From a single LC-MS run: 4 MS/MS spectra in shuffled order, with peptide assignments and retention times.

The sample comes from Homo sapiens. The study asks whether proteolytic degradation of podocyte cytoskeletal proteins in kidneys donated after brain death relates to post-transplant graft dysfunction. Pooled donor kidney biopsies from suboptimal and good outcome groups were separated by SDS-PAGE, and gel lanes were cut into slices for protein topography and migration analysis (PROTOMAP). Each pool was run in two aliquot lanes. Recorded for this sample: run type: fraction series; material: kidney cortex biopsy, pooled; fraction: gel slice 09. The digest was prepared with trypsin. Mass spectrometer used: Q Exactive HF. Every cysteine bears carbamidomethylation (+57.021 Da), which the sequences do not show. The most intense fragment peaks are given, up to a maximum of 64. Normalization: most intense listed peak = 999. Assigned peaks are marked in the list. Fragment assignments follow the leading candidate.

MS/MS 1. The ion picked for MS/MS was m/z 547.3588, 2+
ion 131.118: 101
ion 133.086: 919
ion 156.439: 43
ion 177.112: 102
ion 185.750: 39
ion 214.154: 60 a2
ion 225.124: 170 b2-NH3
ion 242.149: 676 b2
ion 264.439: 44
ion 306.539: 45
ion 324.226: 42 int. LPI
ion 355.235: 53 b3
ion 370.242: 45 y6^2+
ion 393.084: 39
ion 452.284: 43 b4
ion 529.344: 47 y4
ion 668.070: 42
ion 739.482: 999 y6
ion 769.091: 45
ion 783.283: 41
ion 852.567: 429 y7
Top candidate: IQLPIIQLR
Confidence: almost certain
Retention time: 61.2 min

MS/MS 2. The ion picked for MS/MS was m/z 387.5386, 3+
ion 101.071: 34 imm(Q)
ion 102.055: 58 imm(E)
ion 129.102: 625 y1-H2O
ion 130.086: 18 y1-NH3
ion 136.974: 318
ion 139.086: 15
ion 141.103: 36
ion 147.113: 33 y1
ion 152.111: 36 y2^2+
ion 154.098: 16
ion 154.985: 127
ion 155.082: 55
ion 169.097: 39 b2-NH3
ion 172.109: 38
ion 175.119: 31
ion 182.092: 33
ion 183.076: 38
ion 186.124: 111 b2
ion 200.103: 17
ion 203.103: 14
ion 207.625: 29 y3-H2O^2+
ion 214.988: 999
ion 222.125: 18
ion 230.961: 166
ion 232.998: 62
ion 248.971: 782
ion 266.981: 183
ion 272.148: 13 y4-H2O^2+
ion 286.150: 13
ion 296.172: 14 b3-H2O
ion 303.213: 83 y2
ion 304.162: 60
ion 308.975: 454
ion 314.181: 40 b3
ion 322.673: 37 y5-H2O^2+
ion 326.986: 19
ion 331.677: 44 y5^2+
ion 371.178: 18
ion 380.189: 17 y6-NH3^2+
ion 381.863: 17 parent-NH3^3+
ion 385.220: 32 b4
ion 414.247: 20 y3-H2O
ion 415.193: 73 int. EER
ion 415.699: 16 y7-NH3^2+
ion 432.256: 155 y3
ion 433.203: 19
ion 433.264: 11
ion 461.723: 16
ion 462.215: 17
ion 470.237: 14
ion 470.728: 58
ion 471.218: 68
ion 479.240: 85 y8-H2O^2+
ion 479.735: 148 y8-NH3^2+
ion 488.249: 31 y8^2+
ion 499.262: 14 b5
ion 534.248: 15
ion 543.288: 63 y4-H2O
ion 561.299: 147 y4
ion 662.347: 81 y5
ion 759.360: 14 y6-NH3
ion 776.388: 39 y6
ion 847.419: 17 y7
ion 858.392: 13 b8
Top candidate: GKQANTEERK
Confidence: almost certain
Retention time: 17.2 min

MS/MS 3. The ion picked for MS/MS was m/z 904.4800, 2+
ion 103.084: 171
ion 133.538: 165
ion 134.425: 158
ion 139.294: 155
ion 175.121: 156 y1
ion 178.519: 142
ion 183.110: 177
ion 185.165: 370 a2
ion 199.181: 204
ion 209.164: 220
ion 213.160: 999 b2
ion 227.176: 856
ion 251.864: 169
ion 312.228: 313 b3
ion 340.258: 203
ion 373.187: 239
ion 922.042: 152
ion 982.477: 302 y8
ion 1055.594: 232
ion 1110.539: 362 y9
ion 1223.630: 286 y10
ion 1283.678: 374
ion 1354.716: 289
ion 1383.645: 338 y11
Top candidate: VLVLCLQQMNSFLSR
Confidence: almost certain
Retention time: 69.4 min

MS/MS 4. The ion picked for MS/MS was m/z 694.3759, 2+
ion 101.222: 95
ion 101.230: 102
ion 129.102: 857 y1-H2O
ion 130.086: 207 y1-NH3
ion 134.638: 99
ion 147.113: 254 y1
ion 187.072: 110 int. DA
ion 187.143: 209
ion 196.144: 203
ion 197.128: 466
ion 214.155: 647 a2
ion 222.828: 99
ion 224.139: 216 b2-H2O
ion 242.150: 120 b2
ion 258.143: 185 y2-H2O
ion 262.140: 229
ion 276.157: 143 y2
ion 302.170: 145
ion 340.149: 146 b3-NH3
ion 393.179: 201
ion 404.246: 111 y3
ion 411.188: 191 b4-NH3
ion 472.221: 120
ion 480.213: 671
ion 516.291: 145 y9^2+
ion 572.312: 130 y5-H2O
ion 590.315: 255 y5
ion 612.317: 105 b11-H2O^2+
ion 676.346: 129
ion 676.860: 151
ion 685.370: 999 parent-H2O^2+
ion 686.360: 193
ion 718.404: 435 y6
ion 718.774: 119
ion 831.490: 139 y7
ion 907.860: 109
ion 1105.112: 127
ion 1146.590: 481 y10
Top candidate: QLDAEIKADKEK
Confidence: almost certain
Retention time: 24.6 min